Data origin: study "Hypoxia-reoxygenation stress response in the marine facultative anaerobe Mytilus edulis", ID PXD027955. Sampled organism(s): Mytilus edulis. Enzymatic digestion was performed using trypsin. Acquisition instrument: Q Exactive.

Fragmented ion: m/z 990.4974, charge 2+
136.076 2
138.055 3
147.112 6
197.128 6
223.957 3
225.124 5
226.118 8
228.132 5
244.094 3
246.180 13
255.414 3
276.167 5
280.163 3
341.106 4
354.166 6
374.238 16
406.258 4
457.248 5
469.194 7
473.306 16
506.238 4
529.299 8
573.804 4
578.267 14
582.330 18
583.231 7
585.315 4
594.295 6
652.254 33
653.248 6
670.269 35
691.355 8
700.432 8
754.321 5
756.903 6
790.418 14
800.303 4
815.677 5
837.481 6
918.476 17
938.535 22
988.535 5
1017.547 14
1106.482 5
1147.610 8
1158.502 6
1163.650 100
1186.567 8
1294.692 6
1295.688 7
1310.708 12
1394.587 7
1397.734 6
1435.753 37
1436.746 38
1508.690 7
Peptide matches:
1. [Gln->pyro-Glu]-QLEDNSFPQTHNIVGAVK: 0.99
Modified residues: cyclisation to pyroglutamate on the N-terminus | Calculated mass: 1978.9749 Da | Error: +2.7 ppm | Share of listed intensity explained: 60% | Residues the ladder does not order: Q1-L2, P8-Q9, G15-A16
Ions assigned:
147.112 → y1
197.128 → a2
225.124 → b2
226.118 → internal-PQ
228.132 → internal-NI
246.180 → y2
354.166 → b3
374.238 → y4
469.194 → b4
473.306 → y5
578.267 → internal-PQTHN
582.330 → y11(2+)
583.231 → b5
652.254 → b6-18
653.248 → b6-17
670.269 → b6
691.355 → internal-PQTHNI
700.432 → y7
800.303 → b7-17
837.481 → y8
938.535 → y9
1163.650 → y11
1310.708 → y12
1394.587 → b12
1397.734 → y13